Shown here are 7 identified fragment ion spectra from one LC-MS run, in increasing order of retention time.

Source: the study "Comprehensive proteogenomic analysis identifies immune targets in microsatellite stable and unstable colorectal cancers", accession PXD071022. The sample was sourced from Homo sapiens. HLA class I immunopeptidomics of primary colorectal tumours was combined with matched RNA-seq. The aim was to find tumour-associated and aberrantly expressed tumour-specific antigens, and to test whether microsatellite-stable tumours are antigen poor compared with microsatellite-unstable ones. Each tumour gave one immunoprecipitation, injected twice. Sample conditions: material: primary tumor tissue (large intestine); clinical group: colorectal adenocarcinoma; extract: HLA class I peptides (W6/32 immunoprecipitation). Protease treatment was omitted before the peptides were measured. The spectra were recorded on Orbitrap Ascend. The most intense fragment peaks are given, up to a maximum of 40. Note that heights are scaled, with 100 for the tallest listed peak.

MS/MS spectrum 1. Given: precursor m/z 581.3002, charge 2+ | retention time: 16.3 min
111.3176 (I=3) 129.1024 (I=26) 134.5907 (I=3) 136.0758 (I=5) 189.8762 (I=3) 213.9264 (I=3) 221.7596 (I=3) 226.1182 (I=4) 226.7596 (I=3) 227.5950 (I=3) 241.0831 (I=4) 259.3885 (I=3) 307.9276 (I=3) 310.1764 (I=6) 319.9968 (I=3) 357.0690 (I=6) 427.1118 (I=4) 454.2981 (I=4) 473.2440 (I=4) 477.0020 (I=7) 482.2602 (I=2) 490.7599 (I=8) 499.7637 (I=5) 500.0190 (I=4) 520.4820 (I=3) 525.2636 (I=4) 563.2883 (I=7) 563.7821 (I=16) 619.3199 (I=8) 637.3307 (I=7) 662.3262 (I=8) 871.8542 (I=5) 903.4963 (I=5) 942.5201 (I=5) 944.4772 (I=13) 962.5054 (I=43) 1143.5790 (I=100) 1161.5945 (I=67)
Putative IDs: {"EEKLHTNKY": "99%"}
Calculated mass: 1160.5826 Da
Precursor error: +2.8 ppm
Backbone bonds with an ion: 5 of 8
Assignments: 136.0758 [immonium Y] | 241.0831 [b2-H2O] | 310.1764 [y2] | 482.2602 [b4-H2O] | 490.7599 [b8²⁺] | 525.2636 [y4] | 619.3199 [b5-H2O] | 637.3307 [b5] | 662.3262 [y5] | 903.4963 [y7] | 962.5054 [b8-H2O] | 1161.5945 [precursor]

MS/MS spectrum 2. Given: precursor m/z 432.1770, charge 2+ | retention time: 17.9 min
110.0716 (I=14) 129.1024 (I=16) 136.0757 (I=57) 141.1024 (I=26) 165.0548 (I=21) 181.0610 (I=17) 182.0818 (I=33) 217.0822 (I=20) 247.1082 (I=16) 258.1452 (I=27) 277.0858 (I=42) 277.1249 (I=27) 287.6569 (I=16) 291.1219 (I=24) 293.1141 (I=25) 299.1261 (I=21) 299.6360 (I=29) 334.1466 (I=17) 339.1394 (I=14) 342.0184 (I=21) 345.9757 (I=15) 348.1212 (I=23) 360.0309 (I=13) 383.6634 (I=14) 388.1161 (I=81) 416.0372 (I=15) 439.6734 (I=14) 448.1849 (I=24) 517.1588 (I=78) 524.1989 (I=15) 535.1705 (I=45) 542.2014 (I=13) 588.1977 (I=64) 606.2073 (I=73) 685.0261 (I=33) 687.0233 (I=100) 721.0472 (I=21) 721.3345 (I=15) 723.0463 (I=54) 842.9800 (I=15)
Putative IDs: {"EEM[Oxidation]EAPAA": "90%"}
Calculated mass: 862.3378 Da
Precursor error: +1.8 ppm
Backbone bonds with an ion: 2 of 7
Assignments: 258.1452 [y3] | 348.1212 [int M[Oxidation]EA] | 388.1161 [b3-H2O] | 517.1588 [b4-H2O] | 535.1705 [b4] | 588.1977 [b5-H2O] | 606.2073 [b5]

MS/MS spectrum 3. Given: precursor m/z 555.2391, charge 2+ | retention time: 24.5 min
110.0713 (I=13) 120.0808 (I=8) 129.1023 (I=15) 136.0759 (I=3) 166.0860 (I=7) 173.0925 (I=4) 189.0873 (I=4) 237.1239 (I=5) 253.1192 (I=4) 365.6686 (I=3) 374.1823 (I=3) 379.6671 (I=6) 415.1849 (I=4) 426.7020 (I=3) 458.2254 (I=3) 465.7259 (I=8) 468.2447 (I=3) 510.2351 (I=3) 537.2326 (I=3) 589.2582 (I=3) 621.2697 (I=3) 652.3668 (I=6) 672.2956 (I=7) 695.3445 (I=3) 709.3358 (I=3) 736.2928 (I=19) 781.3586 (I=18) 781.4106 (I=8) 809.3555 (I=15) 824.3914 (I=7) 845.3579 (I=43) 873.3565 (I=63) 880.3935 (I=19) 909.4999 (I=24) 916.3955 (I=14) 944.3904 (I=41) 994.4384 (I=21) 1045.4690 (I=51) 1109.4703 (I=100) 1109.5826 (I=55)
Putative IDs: {"DTRESM[Oxidation]HAF": "99%"}
Calculated mass: 1108.4608 Da
Precursor error: +2.6 ppm
Backbone bonds with an ion: 5 of 8
Assignments: 110.0713 [immonium H] | 120.0808 [immonium F] | 166.0860 [y1] | 189.0873 [a2] | 237.1239 [y2] | 374.1823 [y3] | 589.2582 [b5] | 672.2956 [b6-CH4SO] | 736.2928 [b6] | 809.3555 [b7-CH4SO] | 845.3579 [a7] | 873.3565 [b7] | 880.3935 [b8-CH4SO] | 916.3955 [a8] | 944.3904 [b8] | 994.4384 [y8] | 1109.4703 [precursor]
Looks chimeric with: AEKEAIKGTY, 2+, precursor 555.30. Ions: 458.2254 [b4] | 468.2447 [y4] | 652.3668 [y6] | 781.4106 [y7] | 909.4999 [y8]

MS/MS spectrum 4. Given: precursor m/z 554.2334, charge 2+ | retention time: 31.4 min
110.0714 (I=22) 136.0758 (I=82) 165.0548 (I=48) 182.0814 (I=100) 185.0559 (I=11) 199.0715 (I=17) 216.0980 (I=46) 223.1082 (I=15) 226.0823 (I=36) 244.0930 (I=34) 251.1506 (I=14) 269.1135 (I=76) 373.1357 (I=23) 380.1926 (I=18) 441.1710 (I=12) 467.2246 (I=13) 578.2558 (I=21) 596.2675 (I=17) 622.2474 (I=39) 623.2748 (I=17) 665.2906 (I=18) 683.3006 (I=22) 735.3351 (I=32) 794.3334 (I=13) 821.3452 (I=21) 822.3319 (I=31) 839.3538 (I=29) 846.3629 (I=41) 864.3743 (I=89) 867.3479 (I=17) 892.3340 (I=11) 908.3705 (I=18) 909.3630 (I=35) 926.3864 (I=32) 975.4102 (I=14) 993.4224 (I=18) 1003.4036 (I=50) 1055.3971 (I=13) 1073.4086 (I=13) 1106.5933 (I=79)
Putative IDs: {"NEEIHSESY": "99%"}
Calculated mass: 1106.4516 Da
Precursor error: +0.6 ppm
Backbone bonds with an ion: 7 of 8
Assignments: 110.0714 [immonium H] | 136.0758 [immonium Y] | 182.0814 [y1] | 216.0980 [a2] | 226.0823 [b2-H2O] | 244.0930 [b2] | 251.1506 [int IH] | 269.1135 [y2] | 373.1357 [b3] | 380.1926 [int EIH] | 441.1710 [int HSES] | 467.2246 [int EIHS] | 622.2474 [y5] | 623.2748 [b5] | 735.3351 [y6] | 821.3452 [b7-H2O] | 822.3319 [b7-NH3] | 839.3538 [b7] | 846.3629 [y7-H2O] | 864.3743 [y7] | 908.3705 [b8-H2O] | 909.3630 [b8-NH3] | 926.3864 [b8] | 975.4102 [y8-H2O] | 993.4224 [y8]

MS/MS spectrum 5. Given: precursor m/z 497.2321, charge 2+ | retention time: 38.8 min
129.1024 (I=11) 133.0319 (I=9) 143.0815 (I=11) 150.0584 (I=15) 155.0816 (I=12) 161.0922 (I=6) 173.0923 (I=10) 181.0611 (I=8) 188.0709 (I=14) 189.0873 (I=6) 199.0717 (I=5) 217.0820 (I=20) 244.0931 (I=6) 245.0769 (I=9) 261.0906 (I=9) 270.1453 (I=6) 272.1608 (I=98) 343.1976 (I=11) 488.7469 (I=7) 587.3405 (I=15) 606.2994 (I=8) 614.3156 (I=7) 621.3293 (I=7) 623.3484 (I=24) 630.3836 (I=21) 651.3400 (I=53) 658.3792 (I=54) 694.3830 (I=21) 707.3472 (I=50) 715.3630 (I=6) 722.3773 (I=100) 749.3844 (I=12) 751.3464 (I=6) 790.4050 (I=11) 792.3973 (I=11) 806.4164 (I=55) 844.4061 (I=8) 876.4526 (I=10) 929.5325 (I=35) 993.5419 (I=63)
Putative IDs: {"DEQKITEM": "90%"}
Calculated mass: 992.4485 Da
Precursor error: +1.2 ppm
Backbone bonds with an ion: 5 of 7
Assignments: 150.0584 [y1] | 217.0820 [a2] | 245.0769 [b2] | 261.0906 [y2-H2O] | 614.3156 [b5] | 621.3293 [y5] | 715.3630 [b6] | 749.3844 [y6] | 844.4061 [b7]

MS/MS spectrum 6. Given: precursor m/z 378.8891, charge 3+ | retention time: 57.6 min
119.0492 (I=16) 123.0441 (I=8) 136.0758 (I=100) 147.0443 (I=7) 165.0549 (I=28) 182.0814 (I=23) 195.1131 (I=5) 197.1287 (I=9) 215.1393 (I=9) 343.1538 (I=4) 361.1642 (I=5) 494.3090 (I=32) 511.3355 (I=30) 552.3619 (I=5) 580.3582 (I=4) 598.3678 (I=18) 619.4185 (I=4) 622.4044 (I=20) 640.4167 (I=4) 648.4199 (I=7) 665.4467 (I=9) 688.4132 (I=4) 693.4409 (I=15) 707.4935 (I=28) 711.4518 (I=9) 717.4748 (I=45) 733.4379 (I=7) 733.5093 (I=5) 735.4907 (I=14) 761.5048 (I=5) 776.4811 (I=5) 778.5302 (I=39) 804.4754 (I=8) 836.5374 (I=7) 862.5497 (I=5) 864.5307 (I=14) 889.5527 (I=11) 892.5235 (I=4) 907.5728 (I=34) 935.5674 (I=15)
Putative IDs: {"ELIRKIEAY": "90%"}
Calculated mass: 1133.6445 Da
Precursor error: +0.9 ppm
Backbone bonds with an ion: 3 of 8
Assignments: 136.0758 [immonium Y] | 182.0814 [y1] | 215.1393 [a2] | 494.3090 [b4-H2O] | 622.4044 [b5-H2O] | 640.4167 [b5] | 735.4907 [b6-H2O] | 864.5307 [b7-H2O] | 892.5235 [y7] | 935.5674 [b8-H2O]

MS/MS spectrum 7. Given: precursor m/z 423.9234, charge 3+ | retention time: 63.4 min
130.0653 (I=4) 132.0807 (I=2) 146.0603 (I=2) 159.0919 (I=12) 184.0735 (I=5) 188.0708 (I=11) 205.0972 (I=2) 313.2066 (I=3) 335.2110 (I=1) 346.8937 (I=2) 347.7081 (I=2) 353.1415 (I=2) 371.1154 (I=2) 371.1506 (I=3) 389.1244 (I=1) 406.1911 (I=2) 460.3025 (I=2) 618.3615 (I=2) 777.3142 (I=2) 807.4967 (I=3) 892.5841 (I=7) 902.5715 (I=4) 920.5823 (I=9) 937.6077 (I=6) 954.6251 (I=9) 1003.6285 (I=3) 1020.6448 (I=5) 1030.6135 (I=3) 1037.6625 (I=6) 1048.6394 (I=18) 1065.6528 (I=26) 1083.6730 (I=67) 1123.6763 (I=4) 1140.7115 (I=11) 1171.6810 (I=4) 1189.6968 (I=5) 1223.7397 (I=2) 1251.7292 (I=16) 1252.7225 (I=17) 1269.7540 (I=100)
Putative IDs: {"ELRRRIIQW": "90%"}
Calculated mass: 1268.7466 Da
Precursor error: +1.4 ppm
Backbone bonds with an ion: 3 of 8
Assignments: 159.0919 [immonium W] | 205.0972 [y1] | 347.7081 [b5-NH3²⁺] | 460.3025 [b7-H2O²⁺] | 807.4967 [b6-NH3] | 920.5823 [b7-NH3] | 937.6077 [b7] | 1037.6625 [a8] | 1048.6394 [b8-NH3] | 1065.6528 [b8] | 1123.6763 [y8-NH3] | 1140.7115 [y8] | 1269.7540 [precursor]